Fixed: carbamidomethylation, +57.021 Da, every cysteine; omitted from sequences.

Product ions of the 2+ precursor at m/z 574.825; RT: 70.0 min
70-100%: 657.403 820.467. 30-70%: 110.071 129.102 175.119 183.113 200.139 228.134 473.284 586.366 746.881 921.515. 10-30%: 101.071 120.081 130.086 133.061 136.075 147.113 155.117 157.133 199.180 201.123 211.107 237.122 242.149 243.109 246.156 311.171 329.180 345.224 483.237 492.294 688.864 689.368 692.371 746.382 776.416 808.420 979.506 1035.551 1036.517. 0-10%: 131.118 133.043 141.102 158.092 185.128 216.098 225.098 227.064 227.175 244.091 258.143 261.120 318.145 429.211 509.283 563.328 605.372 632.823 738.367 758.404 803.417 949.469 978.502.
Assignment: LNTYALQVAR - 0.99
PTMs: none | Formula: C51H85N15O15 | Calculated monoisotopic mass: 1147.6350 Da | Intensity explained: 52% | Backbone bonds with an ion: 9 of 9 | Protein: Fibrous sheath-interacting protein 2 (FSIP2, Q5CZC0) | Residues: 1999-2008 | Species: Homo sapiens
What each peak is:
* 101.071 = immonium Q
* 136.075 = immonium Y
* 157.133 = int AL-CO
* 158.092 = y1-NH3
* 175.119 = y1
* 185.128 = int AL
* 200.139 = a2
* 211.107 = b2-NH3
* 216.098 = int NT
* 228.134 = b2
* 242.149 = int LQ
* 246.156 = y2
* 311.171 = b3-H2O
* 329.180 = b3
* 345.224 = y3
* 473.284 = y4
* 586.366 = y5
* 657.403 = y6
* 820.467 = y7
* 921.515 = y8
* 1035.551 = y9

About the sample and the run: The sample was obtained from Homo sapiens. Sample details: material: ejaculated spermatozoa. The sample was digested using trypsin. Ions fragmented via HCD.